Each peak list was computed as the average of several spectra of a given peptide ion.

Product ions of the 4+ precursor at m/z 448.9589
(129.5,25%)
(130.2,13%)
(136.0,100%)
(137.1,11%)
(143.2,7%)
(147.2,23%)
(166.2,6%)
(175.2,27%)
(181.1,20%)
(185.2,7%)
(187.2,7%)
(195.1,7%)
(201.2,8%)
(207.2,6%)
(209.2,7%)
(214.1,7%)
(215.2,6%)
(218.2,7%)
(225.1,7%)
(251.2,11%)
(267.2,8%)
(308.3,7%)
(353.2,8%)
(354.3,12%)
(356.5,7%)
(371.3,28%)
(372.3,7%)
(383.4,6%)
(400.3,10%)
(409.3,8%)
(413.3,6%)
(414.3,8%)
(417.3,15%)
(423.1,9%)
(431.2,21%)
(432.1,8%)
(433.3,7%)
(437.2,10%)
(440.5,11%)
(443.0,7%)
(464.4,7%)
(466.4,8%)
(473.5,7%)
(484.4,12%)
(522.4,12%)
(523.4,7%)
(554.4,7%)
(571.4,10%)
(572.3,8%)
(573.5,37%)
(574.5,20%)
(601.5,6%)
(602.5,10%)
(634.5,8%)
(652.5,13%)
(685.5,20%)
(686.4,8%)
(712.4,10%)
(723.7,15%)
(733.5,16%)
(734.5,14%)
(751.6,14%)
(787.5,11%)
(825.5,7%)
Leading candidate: IHGVDYYGTSESHEAK
Confidence in the match: 0.99
Molecular formula: C78H113N21O28; Theoretical neutral mass: 1791.8064 Da; Bond coverage: 10 of 15; Order not shown by the fragments: I1-H2, V4-D5, G8-T9, S10-E11, H13-E14
Peak labels: 147.2 [y1 +K]; 218.2 [y2 +A]; 484.4 [y4 +HE]; 571.4 [y5 +S]; 787.5 [y7 +SE]; 473.5 [y9 2+ +GT]; 251.2 [b2 +IH]; 308.3 [b3 +G]; 522.4 [b5 +VD]; 685.5 [b6 +Y]; 130.2 [y1-NH3]; 201.2 [y2-NH3]; 466.4 [y4-H2O]; 136.0 [immonium Y]; 686.4 [b6 isotope]

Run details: The analysed material came from Zea mays. The technique used to fragment the peptides was HCD. Fragments were measured at unit resolution, so match them within 0.5 m/z.